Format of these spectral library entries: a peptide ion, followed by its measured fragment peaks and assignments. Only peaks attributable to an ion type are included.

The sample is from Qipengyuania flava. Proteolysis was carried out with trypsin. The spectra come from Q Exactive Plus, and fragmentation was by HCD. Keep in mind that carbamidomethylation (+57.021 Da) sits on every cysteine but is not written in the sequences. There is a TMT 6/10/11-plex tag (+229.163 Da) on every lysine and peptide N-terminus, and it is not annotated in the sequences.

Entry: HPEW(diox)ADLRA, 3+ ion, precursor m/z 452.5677
102.055 | 10% "imm E",
110.071 | 100% "imm H",
112.087 | 6% "imm R-NH3",
159.091 | 7% "imm W",
184.118 | 8% "b1++",
229.129 | 3% "y2-NH3",
230.170 | 94% "cleaved tag",
339.233 | 22% "a1",
359.240 | 50% "y3",
367.228 | 65% "b1",
406.199 | 8% "b4++",
445.171 | 5% "int(PEW(diox))",
474.266 | 11% "y4",
499.231 | 6% "b6++",
545.304 | 10% "y5",
746.343 | 7% "y6-NH3",
763.371 | 15% "y6",
892.408 | 12% "y7"
Conf.: 90%